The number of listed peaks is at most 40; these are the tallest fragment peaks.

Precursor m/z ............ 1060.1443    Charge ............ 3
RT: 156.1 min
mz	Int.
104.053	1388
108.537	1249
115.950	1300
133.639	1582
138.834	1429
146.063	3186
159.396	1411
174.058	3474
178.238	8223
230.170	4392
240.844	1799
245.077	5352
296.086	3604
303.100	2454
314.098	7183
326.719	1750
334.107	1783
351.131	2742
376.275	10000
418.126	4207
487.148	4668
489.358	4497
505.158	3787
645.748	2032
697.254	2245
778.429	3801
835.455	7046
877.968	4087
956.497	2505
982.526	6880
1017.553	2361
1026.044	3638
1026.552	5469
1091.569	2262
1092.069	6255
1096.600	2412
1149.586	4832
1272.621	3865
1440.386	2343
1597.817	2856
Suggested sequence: (ac)-MEDSMDMDMSPLRPQNYLFGC(cam)ELK(tmt) (99%)
Mods: acetylation on the N-terminus, carbamidomethylation on C21 and a TMT 6/10/11-plex tag on K24 | Formula: C132[13C]4H213N32[15N]O44S5 | Calculated mass: 3177.4152 Da | Precursor error: -1.3 ppm | Share of listed intensity explained: 55% | Bonds covered: 12 of 23 | Taxon: Felis catus
Fragment annotation: 104.053 = imm(M) | 146.063 = a1 | 174.058 = b1 | 230.170 = whole tag | 245.077 = internal ED | 303.100 = b2 | 334.107 = internal DSM | 376.275 = y1 | 418.126 = b3 | 487.148 = b4-H2O | 489.358 = y2 | 505.158 = b4 | 778.429 = y4 | 835.455 = y5 | 982.526 = y6 | 1026.044 = y15^2+ | 1026.552 = y15^2+ iso1 | 1091.569 = y16^2+ | 1597.817 = y11

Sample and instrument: Sample source (organism): Felis catus. Sample conditions: material: kidney cortex. The protease used was trypsin. Instrument of acquisition: Orbitrap Fusion Lumos.